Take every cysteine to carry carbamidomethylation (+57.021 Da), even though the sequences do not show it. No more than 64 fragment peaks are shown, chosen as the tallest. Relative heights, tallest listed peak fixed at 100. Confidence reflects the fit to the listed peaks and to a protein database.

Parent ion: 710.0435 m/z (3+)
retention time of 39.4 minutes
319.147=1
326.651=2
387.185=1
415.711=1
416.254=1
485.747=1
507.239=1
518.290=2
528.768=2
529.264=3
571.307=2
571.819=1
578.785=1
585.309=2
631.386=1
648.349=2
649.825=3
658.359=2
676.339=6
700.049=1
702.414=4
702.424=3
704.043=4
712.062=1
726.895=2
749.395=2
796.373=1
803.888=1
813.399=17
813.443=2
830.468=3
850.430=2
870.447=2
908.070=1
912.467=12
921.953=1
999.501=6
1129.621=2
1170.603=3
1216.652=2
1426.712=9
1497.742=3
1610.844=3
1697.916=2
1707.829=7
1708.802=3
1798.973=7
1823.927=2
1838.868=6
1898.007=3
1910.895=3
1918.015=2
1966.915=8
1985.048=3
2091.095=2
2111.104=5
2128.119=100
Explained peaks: 387.19 -> int(SGLE) | 518.29 -> y4 | 528.77 -> b10^2 | 585.31 -> b11^2 | 631.39 -> y5 | 648.35 -> a6 | 649.83 -> b12^2 | 658.36 -> y12^2 | 676.34 -> b6 | 702.41 -> y6 | 704.04 -> precursor-H2O^3 | 726.90 -> y13^2 | 796.37 -> b7-NH3 | 813.40 -> b7 | 813.44 -> y7-NH3 | 830.47 -> y7 | 870.45 -> b16^2 | 912.47 -> b8 | 999.50 -> b9 | 1129.62 -> y10 | 1216.65 -> y11 | 1426.71 -> b13 | 1497.74 -> b14 | 1610.84 -> b15 | 1823.93 -> b17-NH3 | 2128.12 -> precursor
Peptide: RGYEVAHVSGLEQALETLR - near certain, 99%
Chemical formula: C92H150N28O30
Calculated monoisotopic mass: 2127.1073 Da
Matched intensity: 70%
Bond coverage: 11 of 18
Protein's organism: Caulobacter vibrioides

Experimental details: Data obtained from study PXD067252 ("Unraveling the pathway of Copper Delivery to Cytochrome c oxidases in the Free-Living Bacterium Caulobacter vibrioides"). The specimen is from Caulobacter vibrioides NA1000. enzyme=trypsin. MS/MS acquired on timsTOF Pro.